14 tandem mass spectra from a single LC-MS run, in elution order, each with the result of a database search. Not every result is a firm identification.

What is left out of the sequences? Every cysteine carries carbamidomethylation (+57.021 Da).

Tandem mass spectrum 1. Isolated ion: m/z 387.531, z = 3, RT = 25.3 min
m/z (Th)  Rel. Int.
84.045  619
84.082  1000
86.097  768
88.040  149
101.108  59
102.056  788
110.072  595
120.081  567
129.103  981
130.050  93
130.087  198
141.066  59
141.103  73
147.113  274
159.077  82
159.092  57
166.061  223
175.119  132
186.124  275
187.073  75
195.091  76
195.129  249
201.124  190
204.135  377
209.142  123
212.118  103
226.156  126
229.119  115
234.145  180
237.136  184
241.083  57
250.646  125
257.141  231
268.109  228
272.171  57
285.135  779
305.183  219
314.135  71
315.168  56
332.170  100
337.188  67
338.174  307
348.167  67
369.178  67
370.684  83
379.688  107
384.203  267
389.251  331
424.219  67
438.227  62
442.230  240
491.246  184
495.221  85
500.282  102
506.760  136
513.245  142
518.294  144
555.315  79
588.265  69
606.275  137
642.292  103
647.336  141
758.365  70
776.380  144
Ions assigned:
mz,ion
147.113,y1
204.135,y2
389.251,y4
195.129,y4^2+
518.294,y5
647.336,y6
776.380,y7
438.227,y8^2+
506.760,y9^2+
338.174,y9^3+
285.135,b2
384.203,b3
513.245,b4
642.292,b5
129.103,y1-H2O
130.087,y1-NH3
186.124,y2-H2O
500.282,y5-H2O
250.646,y5-H2O^2+
315.168,y6-H2O^2+
758.365,y7-H2O
379.688,y7-H2O^2+
257.141,a2
495.221,int(HVEE)
84.045,immonium E-H2O
84.082,immonium K-NH3
101.108,immonium K
102.056,immonium E
110.072,immonium H
120.081,immonium F
Top hit: FHVEEEGKGK selected as M+1, 0.90
Formula: C51H78N14O17 | Calculated monoisotopic mass: 1158.5669 Da | Backbone bonds with an ion: 8 of 9 | Observed mass: 1159.571 Da (M+1 peak)

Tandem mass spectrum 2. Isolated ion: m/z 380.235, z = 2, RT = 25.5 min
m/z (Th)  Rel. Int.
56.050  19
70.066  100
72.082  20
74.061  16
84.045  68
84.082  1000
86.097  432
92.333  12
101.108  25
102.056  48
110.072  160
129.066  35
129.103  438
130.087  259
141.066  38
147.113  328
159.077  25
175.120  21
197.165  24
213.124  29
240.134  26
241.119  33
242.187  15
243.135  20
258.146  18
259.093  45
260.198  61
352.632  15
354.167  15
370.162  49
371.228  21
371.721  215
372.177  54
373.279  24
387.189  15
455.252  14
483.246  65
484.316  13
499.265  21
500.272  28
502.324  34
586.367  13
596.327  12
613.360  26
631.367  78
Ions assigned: -
Top hit: unassigned
Observed mass: 758.455 Da

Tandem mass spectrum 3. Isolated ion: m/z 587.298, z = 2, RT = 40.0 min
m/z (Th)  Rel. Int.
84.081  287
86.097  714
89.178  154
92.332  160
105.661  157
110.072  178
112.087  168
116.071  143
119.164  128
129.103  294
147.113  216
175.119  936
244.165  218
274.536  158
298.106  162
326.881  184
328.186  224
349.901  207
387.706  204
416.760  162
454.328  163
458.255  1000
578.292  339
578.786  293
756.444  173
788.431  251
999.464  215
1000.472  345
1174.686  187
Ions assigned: -
Top hit: no reliable match
Observed mass: 1172.581 Da

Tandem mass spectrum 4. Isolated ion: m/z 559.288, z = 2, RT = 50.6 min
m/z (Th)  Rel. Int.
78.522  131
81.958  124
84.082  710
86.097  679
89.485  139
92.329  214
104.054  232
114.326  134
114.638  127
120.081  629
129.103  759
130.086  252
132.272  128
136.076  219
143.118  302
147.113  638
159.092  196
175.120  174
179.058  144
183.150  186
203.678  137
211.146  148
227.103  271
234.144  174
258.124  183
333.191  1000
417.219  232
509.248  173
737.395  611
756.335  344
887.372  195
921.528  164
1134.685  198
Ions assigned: -
Top hit: none found
Observed mass: 1116.561 Da

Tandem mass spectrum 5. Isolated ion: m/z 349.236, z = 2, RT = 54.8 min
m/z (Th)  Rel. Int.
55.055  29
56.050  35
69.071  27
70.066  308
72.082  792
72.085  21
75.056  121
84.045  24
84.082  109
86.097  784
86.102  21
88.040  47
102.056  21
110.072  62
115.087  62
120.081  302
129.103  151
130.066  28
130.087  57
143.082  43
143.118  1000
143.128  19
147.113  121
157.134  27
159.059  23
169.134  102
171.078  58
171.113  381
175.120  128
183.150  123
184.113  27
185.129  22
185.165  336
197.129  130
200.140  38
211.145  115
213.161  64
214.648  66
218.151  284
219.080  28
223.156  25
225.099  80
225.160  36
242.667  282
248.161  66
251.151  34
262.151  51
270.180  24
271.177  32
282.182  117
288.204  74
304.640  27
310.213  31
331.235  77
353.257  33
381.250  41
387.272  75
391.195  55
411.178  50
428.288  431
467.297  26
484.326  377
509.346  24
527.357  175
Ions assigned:
mz,ion
147.113,y1
218.151,y2
331.235,y3
428.288,y4
214.648,y4^2+
527.357,y5
171.113,b2
270.180,b3
129.103,y1-H2O
130.087,y1-NH3
200.140,y2-H2O
143.118,a2
157.134,int(LA-CO)
169.134,int(VP-CO)
183.150,int(PL-CO)
185.129,int(LA)
185.165,int(IV-CO)
197.129,int(VP)
211.145,int(PL)
213.161,int(IV)
282.182,int(PLA)
310.213,int(IVP)
381.250,int(VPLA)
70.066,immonium P
72.082,immonium V
84.082,immonium K-NH3
86.097,immonium L/I
Top hit: GIVPLAK, 0.70 / none of these, 0.30
Observed mass: 696.457 Da

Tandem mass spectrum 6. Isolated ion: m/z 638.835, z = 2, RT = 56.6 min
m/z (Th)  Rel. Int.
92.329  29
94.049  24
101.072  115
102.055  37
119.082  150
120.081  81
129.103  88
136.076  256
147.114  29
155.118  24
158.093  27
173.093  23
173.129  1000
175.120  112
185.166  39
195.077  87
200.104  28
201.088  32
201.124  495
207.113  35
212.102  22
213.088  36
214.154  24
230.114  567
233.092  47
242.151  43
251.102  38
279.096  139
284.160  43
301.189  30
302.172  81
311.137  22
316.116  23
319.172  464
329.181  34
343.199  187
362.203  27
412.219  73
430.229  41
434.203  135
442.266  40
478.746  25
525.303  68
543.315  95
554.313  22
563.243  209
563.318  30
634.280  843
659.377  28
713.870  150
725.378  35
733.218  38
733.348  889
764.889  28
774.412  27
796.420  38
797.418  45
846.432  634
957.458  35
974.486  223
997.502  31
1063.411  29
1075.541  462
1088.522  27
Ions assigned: -
Top hit: unidentified
Observed mass: 1275.655 Da

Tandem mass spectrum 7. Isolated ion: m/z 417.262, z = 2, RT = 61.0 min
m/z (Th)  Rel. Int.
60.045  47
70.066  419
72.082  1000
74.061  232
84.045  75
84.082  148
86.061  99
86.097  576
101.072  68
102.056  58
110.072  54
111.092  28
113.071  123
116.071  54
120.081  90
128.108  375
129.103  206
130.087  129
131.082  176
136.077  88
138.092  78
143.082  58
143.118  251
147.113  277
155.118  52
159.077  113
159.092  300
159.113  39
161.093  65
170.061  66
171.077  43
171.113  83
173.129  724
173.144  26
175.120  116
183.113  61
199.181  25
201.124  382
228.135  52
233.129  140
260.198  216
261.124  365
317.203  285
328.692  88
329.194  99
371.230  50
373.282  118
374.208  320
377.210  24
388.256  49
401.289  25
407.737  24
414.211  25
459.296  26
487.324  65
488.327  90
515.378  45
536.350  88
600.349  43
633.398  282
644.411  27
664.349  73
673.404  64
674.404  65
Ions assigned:
mz,ion
147.113,y1
260.198,y2
373.282,y3
536.350,y4
633.398,y5
317.203,y5^2+
201.124,b2
129.103,y1-H2O
130.087,y1-NH3
183.113,b2-H2O
173.129,a2
233.129,int(PY-CO)
261.124,int(PY)
374.208,int(PYI)
70.066,immonium P
72.082,immonium V
74.061,immonium T
84.082,immonium K-NH3
86.097,immonium L/I
136.077,immonium Y
Top hit: VTPYILK, 0.75 / none of these, 0.25
Observed mass: 832.509 Da

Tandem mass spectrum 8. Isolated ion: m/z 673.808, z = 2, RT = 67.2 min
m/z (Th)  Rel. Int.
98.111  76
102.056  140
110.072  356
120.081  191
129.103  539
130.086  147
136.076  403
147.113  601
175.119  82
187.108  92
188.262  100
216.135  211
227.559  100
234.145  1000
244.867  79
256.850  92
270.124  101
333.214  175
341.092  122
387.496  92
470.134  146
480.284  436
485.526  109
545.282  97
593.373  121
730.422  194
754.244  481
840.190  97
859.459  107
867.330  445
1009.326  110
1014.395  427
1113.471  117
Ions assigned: -
Top hit: no reliable match
Observed mass: 1345.601 Da

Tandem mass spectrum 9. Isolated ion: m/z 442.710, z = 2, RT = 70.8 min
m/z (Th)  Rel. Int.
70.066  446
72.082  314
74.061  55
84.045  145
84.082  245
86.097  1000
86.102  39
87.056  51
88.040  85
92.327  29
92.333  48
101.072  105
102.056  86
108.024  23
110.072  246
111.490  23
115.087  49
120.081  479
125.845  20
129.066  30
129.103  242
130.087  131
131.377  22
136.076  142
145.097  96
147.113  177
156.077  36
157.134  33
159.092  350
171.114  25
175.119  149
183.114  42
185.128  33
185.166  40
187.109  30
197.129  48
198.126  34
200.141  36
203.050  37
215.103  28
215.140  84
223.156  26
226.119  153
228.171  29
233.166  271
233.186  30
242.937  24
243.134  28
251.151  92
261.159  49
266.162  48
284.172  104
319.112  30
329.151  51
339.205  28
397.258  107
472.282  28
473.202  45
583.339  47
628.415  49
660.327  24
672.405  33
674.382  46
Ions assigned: -
Top hit: not identified
Observed mass: 883.405 Da

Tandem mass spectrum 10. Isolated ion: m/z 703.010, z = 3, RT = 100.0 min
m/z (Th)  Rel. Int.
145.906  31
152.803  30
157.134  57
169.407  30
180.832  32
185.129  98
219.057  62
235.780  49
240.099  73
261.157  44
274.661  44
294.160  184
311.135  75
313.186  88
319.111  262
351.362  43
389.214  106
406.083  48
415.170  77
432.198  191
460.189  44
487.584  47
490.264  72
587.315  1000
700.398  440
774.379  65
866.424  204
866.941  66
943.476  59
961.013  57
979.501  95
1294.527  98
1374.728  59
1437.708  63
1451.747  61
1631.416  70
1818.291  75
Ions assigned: -
Top hit: no peptide assigned
Observed mass: 2106.008 Da

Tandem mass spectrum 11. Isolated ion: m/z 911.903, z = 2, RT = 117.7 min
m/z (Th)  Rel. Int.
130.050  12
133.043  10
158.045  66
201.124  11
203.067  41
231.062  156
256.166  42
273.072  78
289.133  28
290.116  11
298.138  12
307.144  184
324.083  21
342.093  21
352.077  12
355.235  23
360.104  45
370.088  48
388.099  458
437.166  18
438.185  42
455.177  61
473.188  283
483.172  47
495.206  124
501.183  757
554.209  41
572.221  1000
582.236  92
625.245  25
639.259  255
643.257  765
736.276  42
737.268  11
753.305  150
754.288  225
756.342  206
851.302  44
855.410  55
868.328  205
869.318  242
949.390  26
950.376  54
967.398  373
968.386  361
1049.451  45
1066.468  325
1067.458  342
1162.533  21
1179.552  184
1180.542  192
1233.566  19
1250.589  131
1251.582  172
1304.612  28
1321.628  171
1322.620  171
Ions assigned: -
Top hit: no reliable match
Observed mass: 1821.791 Da

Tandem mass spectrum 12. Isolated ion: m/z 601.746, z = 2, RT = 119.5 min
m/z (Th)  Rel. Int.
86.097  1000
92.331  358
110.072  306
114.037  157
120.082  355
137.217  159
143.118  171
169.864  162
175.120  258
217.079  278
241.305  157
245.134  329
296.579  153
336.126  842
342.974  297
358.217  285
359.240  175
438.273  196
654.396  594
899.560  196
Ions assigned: -
Top hit: not identified
Observed mass: 1201.477 Da

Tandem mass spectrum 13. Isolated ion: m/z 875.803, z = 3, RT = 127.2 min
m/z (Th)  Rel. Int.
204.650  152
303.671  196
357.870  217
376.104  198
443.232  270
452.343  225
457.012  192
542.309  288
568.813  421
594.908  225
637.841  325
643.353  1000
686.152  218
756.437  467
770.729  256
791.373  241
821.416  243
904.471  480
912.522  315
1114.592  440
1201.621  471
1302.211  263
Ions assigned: -
Top hit: none found
Observed mass: 2624.387 Da
Seems to contain ions of: IPADVDPLTITSSLSSDGVLTVNGPR (3+, m/z 875.47): y6 643.353, y7 756.437, y9 912.522, y11 1114.592, y12 1201.621

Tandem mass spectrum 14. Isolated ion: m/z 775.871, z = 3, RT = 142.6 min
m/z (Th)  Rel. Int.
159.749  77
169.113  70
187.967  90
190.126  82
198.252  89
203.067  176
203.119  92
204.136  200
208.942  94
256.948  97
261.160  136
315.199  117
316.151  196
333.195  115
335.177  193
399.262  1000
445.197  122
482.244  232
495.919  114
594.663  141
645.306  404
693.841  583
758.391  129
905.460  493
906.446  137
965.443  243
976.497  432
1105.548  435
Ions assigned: -
Top hit: no reliable match
Observed mass: 2324.591 Da

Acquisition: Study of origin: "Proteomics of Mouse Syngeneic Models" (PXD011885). Taxon: Mus musculus. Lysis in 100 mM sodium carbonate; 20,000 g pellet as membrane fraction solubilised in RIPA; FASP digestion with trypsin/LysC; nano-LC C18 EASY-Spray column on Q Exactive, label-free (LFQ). Experimental condition: strain: RENCA; tumor type: renal cancer; extract: membrane-enriched fraction. Proteolytic enzyme: trypsin. Precursors were fragmented using HCD; instrument: Q Exactive.